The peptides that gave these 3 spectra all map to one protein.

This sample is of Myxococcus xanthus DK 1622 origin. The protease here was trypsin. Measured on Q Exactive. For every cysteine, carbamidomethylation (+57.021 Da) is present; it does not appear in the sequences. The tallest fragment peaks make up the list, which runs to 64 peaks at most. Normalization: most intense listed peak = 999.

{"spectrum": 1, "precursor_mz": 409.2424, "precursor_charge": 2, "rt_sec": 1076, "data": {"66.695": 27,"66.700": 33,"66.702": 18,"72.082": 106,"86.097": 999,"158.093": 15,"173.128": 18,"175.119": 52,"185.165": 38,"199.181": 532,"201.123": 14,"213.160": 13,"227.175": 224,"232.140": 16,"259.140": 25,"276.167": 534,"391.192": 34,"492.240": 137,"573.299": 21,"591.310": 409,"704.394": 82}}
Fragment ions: y1 +R at 175.119 | y2 +T at 276.167 | y3 +D at 391.192 | y4 +T at 492.240 | y5 +V at 591.310 | y6 +L at 704.394 | b2 +LL at 227.175 | y1-NH3 at 158.093 | y2-NH3 at 259.140 | y5-H2O at 573.299 | a2 at 199.181 | int. VT-CO at 173.128 | int. LV-CO at 185.165 | int. VT at 201.123 | int. LV at 213.160 | V immonium at 72.082 | L/I immonium at 86.097
Matches: {"LLVTDTR": "firm, 99%"}

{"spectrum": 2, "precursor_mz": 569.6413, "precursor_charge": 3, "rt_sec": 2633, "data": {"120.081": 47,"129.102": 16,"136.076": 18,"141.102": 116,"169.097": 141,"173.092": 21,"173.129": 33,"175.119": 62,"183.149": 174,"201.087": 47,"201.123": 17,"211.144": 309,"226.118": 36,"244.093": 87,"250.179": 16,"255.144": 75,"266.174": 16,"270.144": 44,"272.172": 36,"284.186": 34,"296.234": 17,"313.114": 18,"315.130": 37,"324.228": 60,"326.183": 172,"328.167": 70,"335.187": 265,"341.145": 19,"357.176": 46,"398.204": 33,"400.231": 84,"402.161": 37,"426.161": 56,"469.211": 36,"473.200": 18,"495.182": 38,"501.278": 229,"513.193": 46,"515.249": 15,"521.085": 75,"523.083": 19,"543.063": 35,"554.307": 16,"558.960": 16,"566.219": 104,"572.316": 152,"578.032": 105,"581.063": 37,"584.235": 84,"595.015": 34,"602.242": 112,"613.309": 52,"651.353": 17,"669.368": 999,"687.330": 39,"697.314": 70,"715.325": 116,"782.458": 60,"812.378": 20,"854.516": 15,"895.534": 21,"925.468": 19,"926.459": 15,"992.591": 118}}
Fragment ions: y1 +R at 175.119 | y2 +P at 272.172 | y4 +GA at 400.231 | y5 +T at 501.278 | y6 +A at 572.316 | y7 +P at 669.368 | y7++ at 335.187 | y8 +I at 782.458 | y9 +L at 895.534 | y10 +P at 992.591 | b2 +EA at 201.087 | b7 at 602.242 | b8 +I at 715.325 | b9 +P at 812.378 | b10 +L at 925.468 | y2-NH3 at 255.144 | y3-NH3 at 326.183 | y6-H2O at 554.307 | y7-H2O at 651.353 | b5-H2O at 426.161 | b6-H2O at 513.193 | b7-H2O at 584.235 | b8-H2O at 697.314 | a2 at 173.092 | a8 at 687.330 | int. PA-CO at 141.102 | int. PA at 169.097 | int. IP-CO at 183.149 | int. IP at 211.144 | int. GAP at 226.118 | int. AGD at 244.093 | int. PAT at 270.144 | int. AAGD at 315.130 | int. IPL at 324.228 | int. PATGA at 398.204
Matches: {"EAAGDSAIPLIPATGAPR": "firm, 99%"}

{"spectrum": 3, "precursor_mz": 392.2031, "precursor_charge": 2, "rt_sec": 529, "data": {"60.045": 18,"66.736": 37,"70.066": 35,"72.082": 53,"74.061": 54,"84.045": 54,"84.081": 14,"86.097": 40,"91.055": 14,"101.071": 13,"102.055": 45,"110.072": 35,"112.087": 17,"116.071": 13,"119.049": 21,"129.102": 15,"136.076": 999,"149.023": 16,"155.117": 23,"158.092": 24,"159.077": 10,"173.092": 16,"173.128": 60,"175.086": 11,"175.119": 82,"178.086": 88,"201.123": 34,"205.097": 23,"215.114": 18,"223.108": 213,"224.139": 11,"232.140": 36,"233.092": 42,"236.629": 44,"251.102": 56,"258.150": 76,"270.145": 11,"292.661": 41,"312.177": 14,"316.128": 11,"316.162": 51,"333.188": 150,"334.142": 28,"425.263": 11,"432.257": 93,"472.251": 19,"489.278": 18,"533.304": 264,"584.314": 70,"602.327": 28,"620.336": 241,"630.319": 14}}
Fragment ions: y1 +R at 175.119 | y2 +G at 232.140 | y3 +T at 333.188 | y4 +V at 432.257 | y5 +T at 533.304 | y6 +S at 620.336 | b2 +YS at 251.102 | y1-NH3 at 158.092 | y2-NH3 at 215.114 | y3-NH3 at 316.162 | y5-H2O++ at 258.150 | y6-H2O at 602.327 | b2-H2O at 233.092 | b3-H2O at 334.142 | a2 at 223.108 | int. TG at 159.077 | int. TV-CO at 173.128 | int. TV at 201.123 | S immonium at 60.045 | V immonium at 72.082 | T immonium at 74.061 | R-NH3 immonium at 112.087 | Y immonium at 136.076
Matches: {"YSTVTGR": "firm, 99%"}

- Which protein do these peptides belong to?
  Alkaline phosphatase (MXAN_1389, Q1DCH7).

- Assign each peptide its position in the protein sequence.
  YSTVTGR (151-157), LLVTDTR (354-360), EAAGDSAIPLIPATGAPR (468-485).

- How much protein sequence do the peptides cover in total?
  Coverage 4% (32/741 residues).